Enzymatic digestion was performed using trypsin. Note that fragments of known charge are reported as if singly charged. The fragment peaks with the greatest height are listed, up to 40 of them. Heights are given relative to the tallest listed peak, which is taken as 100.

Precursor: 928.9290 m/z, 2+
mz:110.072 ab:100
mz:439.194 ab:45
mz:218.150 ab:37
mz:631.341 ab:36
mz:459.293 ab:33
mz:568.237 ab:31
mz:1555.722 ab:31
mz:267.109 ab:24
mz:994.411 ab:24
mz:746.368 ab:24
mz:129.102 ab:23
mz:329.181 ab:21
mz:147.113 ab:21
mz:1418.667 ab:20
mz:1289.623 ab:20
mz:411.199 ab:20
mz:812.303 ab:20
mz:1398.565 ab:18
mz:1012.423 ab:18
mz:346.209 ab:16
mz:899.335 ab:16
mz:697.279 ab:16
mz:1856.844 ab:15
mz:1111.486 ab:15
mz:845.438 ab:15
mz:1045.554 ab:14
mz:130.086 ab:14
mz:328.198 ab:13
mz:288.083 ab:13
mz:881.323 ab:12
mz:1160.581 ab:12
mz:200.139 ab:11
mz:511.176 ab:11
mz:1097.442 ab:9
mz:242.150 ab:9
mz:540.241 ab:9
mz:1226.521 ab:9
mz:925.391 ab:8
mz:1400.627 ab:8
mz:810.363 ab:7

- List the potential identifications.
  1. DSVHEEDSLVDGDLQAK 0.99

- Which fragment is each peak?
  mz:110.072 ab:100 [imm(H)]
mz:439.194 ab:45 [b4]
mz:218.150 ab:37 [y2]
mz:631.341 ab:36 [y6]
mz:459.293 ab:33 [y4]
mz:568.237 ab:31 [b5]
mz:1555.722 ab:31 [y14]
mz:267.109 ab:24 [internal-HE]
mz:994.411 ab:24 [b9-H2O]
mz:746.368 ab:24 [y7]
mz:129.102 ab:23 [y1-H2O]
mz:329.181 ab:21 [y3-NH3]
mz:147.113 ab:21 [y1]
mz:1418.667 ab:20 [y13]
mz:1289.623 ab:20 [y12]
mz:411.199 ab:20 [a4]
mz:812.303 ab:20 [b7]
mz:1398.565 ab:18 [b13]
mz:1012.423 ab:18 [b9]
mz:346.209 ab:16 [y3]
mz:899.335 ab:16 [b8]
mz:697.279 ab:16 [b6]
mz:1856.844 ab:15 [prec]
mz:1111.486 ab:15 [b10]
mz:845.438 ab:15 [y8]
mz:1045.554 ab:14 [y10]
mz:130.086 ab:14 [y1-NH3]
mz:328.198 ab:13 [y3-H2O]
mz:288.083 ab:13 [internal-DGD]
mz:881.323 ab:12 [b8-H2O]
mz:1160.581 ab:12 [y11]
mz:200.139 ab:11 [y2-H2O]
mz:511.176 ab:11 [internal-HEED]
mz:1097.442 ab:9 [?]
mz:242.150 ab:9 [internal-LQ]
mz:540.241 ab:9 [a5]
mz:1226.521 ab:9 [b11]
mz:925.391 ab:8 [?]
mz:1400.627 ab:8 [?]
mz:810.363 ab:7 [?]

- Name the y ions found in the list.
  y1, y2, y3, y4, y6, y7, y8, y10, y11, y12, y13 and y14.